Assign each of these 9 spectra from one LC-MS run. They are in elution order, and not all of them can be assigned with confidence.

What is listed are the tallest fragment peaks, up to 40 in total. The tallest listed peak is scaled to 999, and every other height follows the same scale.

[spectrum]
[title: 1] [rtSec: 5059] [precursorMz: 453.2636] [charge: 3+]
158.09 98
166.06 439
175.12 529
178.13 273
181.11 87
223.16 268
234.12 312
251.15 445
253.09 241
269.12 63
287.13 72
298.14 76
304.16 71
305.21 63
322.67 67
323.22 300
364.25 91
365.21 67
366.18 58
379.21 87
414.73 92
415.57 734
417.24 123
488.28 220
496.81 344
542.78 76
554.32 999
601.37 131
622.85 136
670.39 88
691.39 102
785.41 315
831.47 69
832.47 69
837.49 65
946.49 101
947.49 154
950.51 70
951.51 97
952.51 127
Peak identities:
175.12  y1
785.41  y7-H2O
488.28  y4
601.37  y5
417.24  y3
158.09  y1-NH3
670.39  b3
379.21  b4++
287.13  y2-NH3
304.16  y2
305.21  intact tag
Peptide call: [TMTpro]-LHDSLAIER (prob. 0.99)
Precursor mass error: +0.3 ppm

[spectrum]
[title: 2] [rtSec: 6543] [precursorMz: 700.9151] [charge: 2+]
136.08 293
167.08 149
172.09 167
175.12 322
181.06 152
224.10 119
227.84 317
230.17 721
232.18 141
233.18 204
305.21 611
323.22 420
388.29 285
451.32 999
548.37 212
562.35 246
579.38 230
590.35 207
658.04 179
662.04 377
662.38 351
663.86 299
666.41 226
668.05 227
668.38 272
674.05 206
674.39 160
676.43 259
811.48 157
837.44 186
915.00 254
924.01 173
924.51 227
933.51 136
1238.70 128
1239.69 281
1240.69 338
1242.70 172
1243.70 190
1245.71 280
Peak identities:
451.32  y1
305.21  intact tag
562.35  a3
590.35  b3
811.48  y5
Peptide call: [TMTpro]-GIDSSSVK[TMTpro] (prob. 0.60) or none of these (prob. 0.40)

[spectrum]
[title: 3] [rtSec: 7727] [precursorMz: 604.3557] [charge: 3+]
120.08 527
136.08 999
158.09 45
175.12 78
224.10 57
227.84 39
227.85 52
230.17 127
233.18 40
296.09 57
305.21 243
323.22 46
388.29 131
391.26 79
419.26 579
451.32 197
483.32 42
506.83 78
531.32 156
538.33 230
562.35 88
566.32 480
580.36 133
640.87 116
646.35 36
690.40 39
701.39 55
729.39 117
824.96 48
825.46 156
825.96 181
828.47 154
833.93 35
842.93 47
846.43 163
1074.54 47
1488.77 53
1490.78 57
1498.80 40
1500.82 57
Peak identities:
305.21  intact tag
846.43  y8
531.32  y5
640.87  b6++
175.12  y1
1074.54  y10
158.09  y1-NH3
483.32  b3++
690.40  b7++
646.35  y6
Peptide call: [TMTpro]-K[TMTpro]LDAEDVIGSR (prob. 0.90)
Precursor mass error: +0.4 ppm

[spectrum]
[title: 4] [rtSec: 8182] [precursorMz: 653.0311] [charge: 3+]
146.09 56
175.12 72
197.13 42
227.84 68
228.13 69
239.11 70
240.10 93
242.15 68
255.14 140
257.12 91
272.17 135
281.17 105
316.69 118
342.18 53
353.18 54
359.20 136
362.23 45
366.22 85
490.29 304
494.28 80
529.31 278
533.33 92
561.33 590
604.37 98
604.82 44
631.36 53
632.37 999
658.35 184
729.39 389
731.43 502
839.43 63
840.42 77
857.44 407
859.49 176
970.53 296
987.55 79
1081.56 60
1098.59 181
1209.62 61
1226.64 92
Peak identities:
632.37  b4
561.33  b3
731.43  b5
857.44  y8
729.39  y7
490.29  b2
970.53  y9
529.31  y5
658.35  y6
1098.59  y10
859.49  b6
255.14  y2-NH3
359.20  y3
272.17  y2
604.37  a4
1226.64  y11
533.33  a3
257.12  int(QQ)
987.55  b7
840.42  y8-NH3
175.12  y1
228.13  y4-NH3++
242.15  int(QL)
839.43  y8-H2O
1209.62  y11-NH3
1081.56  y10-NH3
342.18  y3-NH3
362.23  b1
604.82  y11-H2O++
Peptide call: [TMTpro]-GQAAVQQLQAEGLSPR (prob. 0.99)
Precursor mass error: +0.1 ppm

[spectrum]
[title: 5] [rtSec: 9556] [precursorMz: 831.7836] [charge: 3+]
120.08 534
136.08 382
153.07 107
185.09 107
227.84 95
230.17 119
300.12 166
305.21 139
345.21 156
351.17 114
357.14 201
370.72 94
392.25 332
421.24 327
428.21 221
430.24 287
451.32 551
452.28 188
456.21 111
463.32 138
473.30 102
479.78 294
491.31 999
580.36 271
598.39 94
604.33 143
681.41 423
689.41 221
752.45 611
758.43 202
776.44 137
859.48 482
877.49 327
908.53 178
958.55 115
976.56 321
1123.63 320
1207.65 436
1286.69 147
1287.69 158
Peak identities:
491.31  b2
752.45  y4
451.32  y1
120.08  imm(F)
859.48  b6-H2O
1207.65  y9
681.41  y3
136.08  imm(Y)
392.25  b1
877.49  b6
976.56  b7
1123.63  b8
580.36  y2
689.41  b4
758.43  b5-H2O
357.14  int(PSDG)
908.53  y6
300.12  int(PSD)
1287.69  b9 isotope
1286.69  b9
604.33  y9++
305.21  intact tag
463.32  a2
776.44  b5
958.55  b7-H2O
456.21  int(PSDGV)
185.09  int(PS)
473.30  b2-H2O
Peptide call: [TMTpro]-SVPTSTVFYPSDGVATEK[TMTpro] (prob. 0.99)
Precursor mass error: -0.2 ppm

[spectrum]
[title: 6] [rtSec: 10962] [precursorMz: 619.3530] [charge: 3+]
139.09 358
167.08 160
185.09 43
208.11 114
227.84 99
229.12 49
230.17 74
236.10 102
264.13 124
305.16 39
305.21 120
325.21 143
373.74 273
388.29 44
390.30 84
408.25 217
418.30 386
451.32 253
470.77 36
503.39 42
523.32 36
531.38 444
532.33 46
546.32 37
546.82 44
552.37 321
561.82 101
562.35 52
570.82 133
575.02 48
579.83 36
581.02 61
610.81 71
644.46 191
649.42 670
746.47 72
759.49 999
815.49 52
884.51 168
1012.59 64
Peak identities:
759.49  b4
649.42  y3
531.38  b2
418.30  b1
552.37  y2
373.74  y4++
451.32  y1
408.25  y5-H3PO4++
644.46  b3
167.08  int(PS-H2O)
325.21  y3++
305.21  intact tag
390.30  a1
746.47  y4
1012.59  b7-H3PO4
815.49  y5-H3PO4
229.12  int(LD)
185.09  int(PS)
503.39  a2
Peptide call: [TMTpro]-LLLDPSS[Phospho]PPTK[TMTpro] (prob. 0.95)
Precursor mass error: +1.0 ppm

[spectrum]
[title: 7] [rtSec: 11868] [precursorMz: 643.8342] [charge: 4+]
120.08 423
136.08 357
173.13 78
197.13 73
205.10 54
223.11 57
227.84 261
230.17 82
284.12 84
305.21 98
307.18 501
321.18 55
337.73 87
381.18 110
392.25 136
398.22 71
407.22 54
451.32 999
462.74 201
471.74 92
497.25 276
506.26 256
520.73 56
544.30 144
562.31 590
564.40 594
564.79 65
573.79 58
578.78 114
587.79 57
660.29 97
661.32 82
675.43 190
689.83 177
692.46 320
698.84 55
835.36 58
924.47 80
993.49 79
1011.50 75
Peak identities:
451.32  y1
564.40  y2
562.31  b3-H3PO4
120.08  imm(F)
136.08  imm(Y)
692.46  y3
675.43  y3-NH3
392.25  b1
381.18  int(PPGE)
305.21  intact tag
660.29  b3
284.12  int(PGE)
205.10  int(FG)
Peptide call: [TMTpro]-SST[Phospho]PPGESYFGVSSLQLK[TMTpro] (prob. 0.50) or [TMTpro]-SS[Phospho]TPPGESYFGVSSLQLK[TMTpro] (prob. 0.40)
The peaks do not settle the modification site.

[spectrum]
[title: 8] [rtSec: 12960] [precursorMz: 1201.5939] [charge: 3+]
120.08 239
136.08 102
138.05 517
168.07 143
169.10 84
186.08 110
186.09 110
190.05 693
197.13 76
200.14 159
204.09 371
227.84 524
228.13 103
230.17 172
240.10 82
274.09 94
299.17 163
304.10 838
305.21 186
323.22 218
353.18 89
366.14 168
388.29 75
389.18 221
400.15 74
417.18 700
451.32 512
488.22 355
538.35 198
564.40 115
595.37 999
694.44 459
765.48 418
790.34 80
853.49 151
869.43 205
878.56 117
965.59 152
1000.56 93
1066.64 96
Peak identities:
595.37  y3
304.10  b2
417.18  b3
190.05  b1
451.32  y1
694.44  y4
765.48  y5
488.22  b4
120.08  imm(F)
389.18  a3
538.35  y2
305.21  intact tag
299.17  int(NLA)
200.14  int(NL-CO)
965.59  y7
878.56  y6
186.09  int(GQ)
228.13  int(NL)
1066.64  y8
353.18  b3-CH4SO
240.10  b2-CH4SO
790.34  b7
Peptide call: [Acetyl]-M[Oxidation]NLASQSGEAGAGQLLFANFNQDNTSLAVGSK[TMTpro] (prob. 0.90)
Precursor mass error: -1.2 ppm

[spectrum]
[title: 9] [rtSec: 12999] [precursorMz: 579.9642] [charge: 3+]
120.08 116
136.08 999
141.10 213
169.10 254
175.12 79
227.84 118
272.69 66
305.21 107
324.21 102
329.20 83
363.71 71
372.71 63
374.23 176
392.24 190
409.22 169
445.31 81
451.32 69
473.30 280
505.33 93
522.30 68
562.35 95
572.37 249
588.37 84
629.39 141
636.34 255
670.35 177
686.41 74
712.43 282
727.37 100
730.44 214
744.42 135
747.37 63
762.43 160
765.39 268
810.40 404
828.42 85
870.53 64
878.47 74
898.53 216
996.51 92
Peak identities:
765.39  y6
636.34  y5
392.24  b1
409.22  y3
762.43  b5-H3PO4
120.08  imm(F)
305.21  intact tag
505.33  b2
588.37  b3-H3PO4
175.12  y1
878.47  y7
522.30  y4
747.37  y6-H2O
Peptide call: [TMTpro]-SLT[Phospho]SSLENIFSR (prob. 0.40) or [TMTpro]-SLTSS[Phospho]LENIFSR (prob. 0.30) or [TMTpro]-SLTS[Phospho]SLENIFSR (prob. 0.25)
The peaks do not settle the modification site.

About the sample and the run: Species of origin: Homo sapiens. Experimental condition: method: TMTpro 18-plex, Orbitrap HCD MS2. The digest was prepared with trypsin. Fragmentation | HCD.